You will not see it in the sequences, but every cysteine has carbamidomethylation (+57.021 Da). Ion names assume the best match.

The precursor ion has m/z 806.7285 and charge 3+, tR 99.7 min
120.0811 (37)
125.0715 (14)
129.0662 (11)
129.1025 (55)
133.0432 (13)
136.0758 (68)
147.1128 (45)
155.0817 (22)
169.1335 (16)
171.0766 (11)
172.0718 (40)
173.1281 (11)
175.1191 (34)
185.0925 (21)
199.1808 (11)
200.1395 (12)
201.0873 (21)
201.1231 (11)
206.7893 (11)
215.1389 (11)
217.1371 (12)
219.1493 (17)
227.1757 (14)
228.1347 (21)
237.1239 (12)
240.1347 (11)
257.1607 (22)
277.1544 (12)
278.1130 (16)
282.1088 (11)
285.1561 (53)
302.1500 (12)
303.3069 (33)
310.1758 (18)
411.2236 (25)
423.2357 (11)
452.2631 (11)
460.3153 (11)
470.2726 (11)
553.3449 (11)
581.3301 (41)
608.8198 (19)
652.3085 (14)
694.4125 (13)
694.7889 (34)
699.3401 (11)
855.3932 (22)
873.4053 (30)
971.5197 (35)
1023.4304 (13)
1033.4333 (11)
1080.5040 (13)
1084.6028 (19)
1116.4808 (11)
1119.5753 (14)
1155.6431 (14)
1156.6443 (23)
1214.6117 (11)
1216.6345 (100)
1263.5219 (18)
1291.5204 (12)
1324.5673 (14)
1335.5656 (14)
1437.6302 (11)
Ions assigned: y1 +K = 147.11; y2 +Y = 310.18; y3 +T = 411.22; y5 +GL = 581.33; y6 +I = 694.41; y8 +YN = 971.52; y9 +L = 1084.60; y10 +A = 1155.64; b2 +EA = 201.09; b4 +LR = 470.27; b6 +ND = 699.34; b8 +SS = 873.41; b9 +C = 1033.43; b11 +TE = 1263.52; y1-H2O = 129.10; b4-H2O = 452.26; b8-H2O = 855.39; b10-H2O = 1116.48; internal NIG = 285.16; immonium C(cam) = 133.04; immonium Y = 136.08
Best hit: EALRNDSSCTEALYNIGLTYK
How sure: 0.99
Mods: only the fixed ones
Error: +4.3 ppm
Matched intensity: 41%
Bond coverage: 13 of 20
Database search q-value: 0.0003
Taxon: Mus musculus
Observed mass: 2417.164 Da

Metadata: The biological material was derived from Mus musculus. Sample conditions: strain: C57BL/6J; material: isolated lung alveolar type 2 cells; genotype: Sftpc I73T knock-in (I73T/CreERT). The proteins underwent trypsin digestion. Spectra were acquired by HCD fragmentation; the instrument was Q Exactive HF.